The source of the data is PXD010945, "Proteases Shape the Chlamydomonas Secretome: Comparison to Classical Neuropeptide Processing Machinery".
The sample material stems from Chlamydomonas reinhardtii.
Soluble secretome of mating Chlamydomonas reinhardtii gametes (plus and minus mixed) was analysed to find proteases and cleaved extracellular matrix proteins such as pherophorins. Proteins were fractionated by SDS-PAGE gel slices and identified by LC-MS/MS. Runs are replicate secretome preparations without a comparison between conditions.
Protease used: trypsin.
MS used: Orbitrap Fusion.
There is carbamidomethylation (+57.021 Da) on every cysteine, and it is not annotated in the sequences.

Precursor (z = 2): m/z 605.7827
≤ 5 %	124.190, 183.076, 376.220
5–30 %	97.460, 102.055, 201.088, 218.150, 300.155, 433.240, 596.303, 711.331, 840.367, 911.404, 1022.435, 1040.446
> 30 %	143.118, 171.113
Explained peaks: 102.055 is E immonium | 143.118 is a2 | 171.113 is b2 | 183.076 is int EA-H2O | 201.088 is int EA | 218.150 is y2 | 300.155 is b3 | 376.220 is y4 | 433.240 is y5 | 596.303 is y6 | 711.331 is y7 | 840.367 is y8 | 911.404 is y9 | 1022.435 is y10-H2O | 1040.446 is y10
Top candidate: AVEAEDYGSAAK
Probability: 99%
Chemical formula: C51H79N13O21
Precursor mass error: -0.4 ppm
Share of listed intensity explained: 96%
Cleavages seen: 8 of 11
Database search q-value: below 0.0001
Protein's organism: Chlamydomonas reinhardtii
Neutral mass: 1209.551 Da